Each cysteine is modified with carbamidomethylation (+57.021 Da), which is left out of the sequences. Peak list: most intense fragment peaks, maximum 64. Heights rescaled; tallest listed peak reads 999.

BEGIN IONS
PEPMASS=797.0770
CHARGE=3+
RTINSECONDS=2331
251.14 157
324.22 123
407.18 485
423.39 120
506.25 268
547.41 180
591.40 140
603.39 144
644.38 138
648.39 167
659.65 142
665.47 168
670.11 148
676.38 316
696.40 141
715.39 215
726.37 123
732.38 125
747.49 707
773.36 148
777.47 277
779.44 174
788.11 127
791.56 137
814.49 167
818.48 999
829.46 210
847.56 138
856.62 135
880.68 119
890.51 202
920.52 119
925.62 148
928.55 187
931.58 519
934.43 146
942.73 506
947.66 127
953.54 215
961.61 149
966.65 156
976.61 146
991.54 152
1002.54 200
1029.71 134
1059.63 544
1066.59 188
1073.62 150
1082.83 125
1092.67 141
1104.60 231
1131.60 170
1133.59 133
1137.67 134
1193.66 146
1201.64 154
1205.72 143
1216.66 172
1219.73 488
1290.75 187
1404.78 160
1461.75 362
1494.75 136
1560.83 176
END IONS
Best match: DYQVPLLVGNACGAIAAETVTAR
ID confidence: 99%
Modifications: only the fixed ones; Molecular formula: C103H169N29O34S; Precursor mass error: -0.7 ppm; Measured neutral mass: 2388.209 Da; Order not fixed by the main ion series: Y2-Q3, T19-R23
Annotation:
547.41: y5
676.38: y6
747.49: y7
818.48: y8
931.58: y9
1002.54: y10
1059.63: y11
1219.73: y12
1290.75: y13
1404.78: y14
1461.75: y15
1560.83: y16
942.73: y19++
1137.67: y22++
407.18: b3
506.25: b4
603.39: b5
829.46: b7
928.55: b8
1201.64: y12-H2O
777.47: b15-H2O++
251.14: a2

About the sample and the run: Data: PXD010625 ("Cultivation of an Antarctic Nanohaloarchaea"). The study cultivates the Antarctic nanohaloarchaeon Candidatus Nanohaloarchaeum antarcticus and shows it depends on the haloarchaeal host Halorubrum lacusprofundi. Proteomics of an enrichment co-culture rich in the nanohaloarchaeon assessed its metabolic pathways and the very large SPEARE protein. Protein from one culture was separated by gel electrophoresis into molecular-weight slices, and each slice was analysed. Cell pellet bead-beaten in RIPA buffer; proteins separated on 3-8% Tris-acetate gel, silver-stained, sliced by size range, reduced, alkylated, trypsin-digested in gel; nanoLC-MS/MS on Orbitrap Fusion Lumos. The digest was prepared with trypsin. Run on Orbitrap Fusion Lumos. Low-resolution MS/MS; allow 0.5 m/z on fragment masses.